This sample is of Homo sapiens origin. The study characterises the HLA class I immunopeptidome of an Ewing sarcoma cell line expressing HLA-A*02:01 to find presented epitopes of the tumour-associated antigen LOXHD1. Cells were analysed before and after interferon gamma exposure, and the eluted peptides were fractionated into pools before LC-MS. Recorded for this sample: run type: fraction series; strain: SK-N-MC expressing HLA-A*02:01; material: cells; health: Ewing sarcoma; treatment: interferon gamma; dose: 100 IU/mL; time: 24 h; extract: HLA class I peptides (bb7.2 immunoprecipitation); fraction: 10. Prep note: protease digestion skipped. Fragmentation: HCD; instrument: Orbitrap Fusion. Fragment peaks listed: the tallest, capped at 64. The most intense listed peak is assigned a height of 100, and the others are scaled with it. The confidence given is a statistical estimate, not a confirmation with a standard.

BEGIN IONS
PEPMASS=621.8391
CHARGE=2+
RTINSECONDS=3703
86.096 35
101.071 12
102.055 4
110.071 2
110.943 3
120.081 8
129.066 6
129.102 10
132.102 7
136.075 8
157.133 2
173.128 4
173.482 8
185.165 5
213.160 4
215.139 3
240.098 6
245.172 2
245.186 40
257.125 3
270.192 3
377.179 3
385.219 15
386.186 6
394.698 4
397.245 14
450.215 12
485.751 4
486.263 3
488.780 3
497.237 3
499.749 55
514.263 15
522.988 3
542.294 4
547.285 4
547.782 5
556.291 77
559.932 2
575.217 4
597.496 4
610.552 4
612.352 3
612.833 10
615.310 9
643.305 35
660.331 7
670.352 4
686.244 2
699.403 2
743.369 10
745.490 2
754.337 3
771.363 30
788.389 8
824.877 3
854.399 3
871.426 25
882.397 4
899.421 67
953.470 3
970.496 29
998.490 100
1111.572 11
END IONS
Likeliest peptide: RLDEEQQVLL (0.99)
Modified residues: none
Cleavages seen: 8 of 9
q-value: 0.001
Source protein: E3 ubiquitin-protein ligase TRIM39 (TRIM39, Q9HCM9)
Position in protein: 203-212
Order not fixed by the main ion series: R1-L2
Matched peaks: 132.102 = y_1; 245.186 = y_2; 270.192 = b_2; 385.219 = b_3; 514.263 = b_4; 643.305 = b_5; 771.363 = b_6; 386.186 = b_6^2; 899.421 = b_7; 450.215 = b_7^2; 998.490 = b_8; 499.749 = b_8^2; 1111.572 = b_9; 556.291 = b_9^2; 497.237 = b_4-NH3; 754.337 = b_6-NH3; 377.179 = b_6-H2O^2; 882.397 = b_7-NH3; 547.285 = b_9-H2O^2; 547.782 = b_9-NH3^2; 486.263 = a_4; 615.310 = a_5; 743.369 = a_6; 871.426 = a_7; 970.496 = a_8; 612.833 = precursor-H2O^2; 185.165 = int. VL-CO; 213.160 = int. VL; 257.125 = int. QQ; 86.096 = imm(L/I); 101.071 = imm(Q); 102.055 = imm(E)